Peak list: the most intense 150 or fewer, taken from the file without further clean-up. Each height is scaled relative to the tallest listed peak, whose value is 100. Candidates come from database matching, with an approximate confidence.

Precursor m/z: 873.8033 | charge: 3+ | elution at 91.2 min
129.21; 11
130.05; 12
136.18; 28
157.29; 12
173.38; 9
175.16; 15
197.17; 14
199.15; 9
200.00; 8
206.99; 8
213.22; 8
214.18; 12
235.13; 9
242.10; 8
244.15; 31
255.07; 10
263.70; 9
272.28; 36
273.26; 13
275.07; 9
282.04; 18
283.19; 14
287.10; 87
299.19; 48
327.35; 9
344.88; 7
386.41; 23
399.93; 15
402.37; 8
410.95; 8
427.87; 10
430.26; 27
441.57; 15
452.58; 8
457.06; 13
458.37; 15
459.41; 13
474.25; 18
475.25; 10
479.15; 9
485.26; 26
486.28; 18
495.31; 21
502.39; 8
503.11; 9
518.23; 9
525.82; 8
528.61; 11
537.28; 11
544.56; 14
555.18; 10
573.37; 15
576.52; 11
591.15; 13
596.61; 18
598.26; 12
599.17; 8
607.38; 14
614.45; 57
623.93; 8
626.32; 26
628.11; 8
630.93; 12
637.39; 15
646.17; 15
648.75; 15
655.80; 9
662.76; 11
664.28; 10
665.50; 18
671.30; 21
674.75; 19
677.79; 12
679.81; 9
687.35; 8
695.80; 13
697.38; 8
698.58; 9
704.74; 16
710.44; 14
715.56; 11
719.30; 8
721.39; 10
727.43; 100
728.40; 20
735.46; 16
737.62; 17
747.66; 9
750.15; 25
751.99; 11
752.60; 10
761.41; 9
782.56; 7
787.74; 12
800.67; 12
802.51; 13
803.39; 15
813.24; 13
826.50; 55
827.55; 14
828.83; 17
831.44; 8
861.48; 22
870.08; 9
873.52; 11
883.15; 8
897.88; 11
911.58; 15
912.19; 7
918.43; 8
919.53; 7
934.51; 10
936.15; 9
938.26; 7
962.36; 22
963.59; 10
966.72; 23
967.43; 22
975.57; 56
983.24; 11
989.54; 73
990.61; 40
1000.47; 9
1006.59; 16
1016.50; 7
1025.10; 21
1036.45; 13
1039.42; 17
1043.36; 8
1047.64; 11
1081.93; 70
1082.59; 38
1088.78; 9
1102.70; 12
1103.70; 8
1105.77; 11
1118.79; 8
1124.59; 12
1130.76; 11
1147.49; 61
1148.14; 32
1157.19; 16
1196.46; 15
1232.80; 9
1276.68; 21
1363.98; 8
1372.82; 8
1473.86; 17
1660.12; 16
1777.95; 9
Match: VGGLMNVQYAIKDGAIYVLEVNPR, confident
Precursor error: -0.4 ppm
Observed mass: 2618.388 Da
Ion assignments:
| m/z | ion |
|---|---|
| 727.43 | y6 |
| 989.54 | y8 |
| 1081.93 | y19 2+ |
| 1147.49 | y20 2+ |
| 614.45 | y5 |
| 826.50 | y7 |
| 299.19 | a4 |
| 990.61 | y8 M+1 |
| 272.28 | y2 |
| 136.18 | imm(Y) |
| 485.26 | y4 |
| 386.41 | y3 |
| 962.36 | b9 |
| 671.30 | b7 |
| 728.40 | y6 M+1 |
| 1473.86 | y13 |
| 737.62 | y13 2+ |
| 175.16 | y1 |
| 458.37 | b5 |
| 710.44 | y6-NH3 |
| 827.55 | y7 M+1 |
| 214.18 | b3 |
| 1102.70 | y9 |
| 129.21 | a2 |
| 327.35 | b4 |
| 1103.70 | y9 M+1 |
| 1372.82 | b13-NH3 |
| 1016.50 | b10-NH3 |
| 782.56 | b8-NH3 |
| 938.26 | b18-H2O 2+ |

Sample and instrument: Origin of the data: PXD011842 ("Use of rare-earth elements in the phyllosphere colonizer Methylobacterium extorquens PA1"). The sample is from Methylorubrum extorquens PA1. Proteolysis was carried out with trypsin. Mass spectrometer Orbitrap Fusion, fragmentation HCD. Fragment tolerance: 0.5 m/z.